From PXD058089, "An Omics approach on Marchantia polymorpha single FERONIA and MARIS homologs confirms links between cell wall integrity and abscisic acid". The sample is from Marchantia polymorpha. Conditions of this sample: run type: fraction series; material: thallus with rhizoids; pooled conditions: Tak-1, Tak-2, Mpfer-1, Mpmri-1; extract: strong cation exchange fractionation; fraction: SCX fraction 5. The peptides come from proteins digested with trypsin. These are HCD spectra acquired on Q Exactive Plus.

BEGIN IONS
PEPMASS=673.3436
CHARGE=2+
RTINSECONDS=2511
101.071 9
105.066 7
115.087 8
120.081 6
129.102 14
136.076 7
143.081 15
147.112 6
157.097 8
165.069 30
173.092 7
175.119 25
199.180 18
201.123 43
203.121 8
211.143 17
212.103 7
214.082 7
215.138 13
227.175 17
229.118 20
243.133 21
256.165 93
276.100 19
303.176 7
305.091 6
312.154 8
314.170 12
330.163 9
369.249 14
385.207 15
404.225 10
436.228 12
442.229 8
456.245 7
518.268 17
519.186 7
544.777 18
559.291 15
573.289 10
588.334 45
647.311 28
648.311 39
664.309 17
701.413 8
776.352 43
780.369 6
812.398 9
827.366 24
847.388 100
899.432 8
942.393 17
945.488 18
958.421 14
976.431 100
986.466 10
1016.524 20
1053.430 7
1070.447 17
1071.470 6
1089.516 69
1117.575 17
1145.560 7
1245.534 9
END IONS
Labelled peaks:
147.112: y1 +K
588.334: y5
701.413: y6 +I
945.488: y8 +DE
1016.524: y9 +A
1117.575: y10 +T
559.291: y10(2+)
229.118: b2 +DL
330.163: b3 +T
1071.470: b10
129.102: y1-H2O
312.154: b3-H2O
201.123: a2
Proposed peptide: DLTADEIPSEKK (0.95)
Theoretical neutral mass: 1344.6773 Da
Backbone bonds with an ion: 7 of 11
Organism: Marchantia polymorpha
Order taken from the database: D1-L2, D5-E6, P8-E10
Likely interfering peptide: AAILEAEENTQR (2+), giving b2 143.081, y1 175.119, b3 256.165, y2 303.176, b4 369.249, y3 404.225, y4 518.268, y5 647.311, y6 776.352, y7 847.388, y8 976.431, y9 1089.516